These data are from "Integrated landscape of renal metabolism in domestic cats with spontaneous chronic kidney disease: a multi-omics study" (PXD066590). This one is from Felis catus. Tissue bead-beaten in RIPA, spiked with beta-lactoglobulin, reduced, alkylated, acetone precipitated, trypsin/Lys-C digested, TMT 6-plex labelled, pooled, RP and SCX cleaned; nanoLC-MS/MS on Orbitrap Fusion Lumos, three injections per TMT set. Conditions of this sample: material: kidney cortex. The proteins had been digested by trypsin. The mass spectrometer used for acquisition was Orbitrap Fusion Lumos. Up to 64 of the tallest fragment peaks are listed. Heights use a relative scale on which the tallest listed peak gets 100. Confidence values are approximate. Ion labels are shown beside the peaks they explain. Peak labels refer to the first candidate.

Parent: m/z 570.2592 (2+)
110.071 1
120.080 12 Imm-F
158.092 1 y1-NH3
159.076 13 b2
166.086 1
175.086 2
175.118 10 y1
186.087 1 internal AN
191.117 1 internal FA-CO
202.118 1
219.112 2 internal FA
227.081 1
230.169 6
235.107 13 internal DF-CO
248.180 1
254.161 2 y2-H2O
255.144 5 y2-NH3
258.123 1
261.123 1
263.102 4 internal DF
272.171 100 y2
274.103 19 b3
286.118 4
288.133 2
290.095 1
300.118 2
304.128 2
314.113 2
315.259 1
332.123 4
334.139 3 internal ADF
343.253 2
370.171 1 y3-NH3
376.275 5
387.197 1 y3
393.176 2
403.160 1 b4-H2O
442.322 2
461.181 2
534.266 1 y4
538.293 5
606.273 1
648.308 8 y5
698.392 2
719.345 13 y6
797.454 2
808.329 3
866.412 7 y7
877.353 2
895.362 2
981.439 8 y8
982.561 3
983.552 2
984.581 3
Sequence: SADFANFDPR, probability 99%
Modifications: none
Elemental formula: C50H70N14O17
Error: -0.4 ppm
Explained intensity: 76%
Cleavages seen: 8 of 9
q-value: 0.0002
Source protein: Carbonic anhydrase (CA2, A0ABI7XXQ5)
Protein positions: 175-184
Protein's organism: Felis catus
Neutral mass: 1138.504 Da
Order taken from the database: S1-A2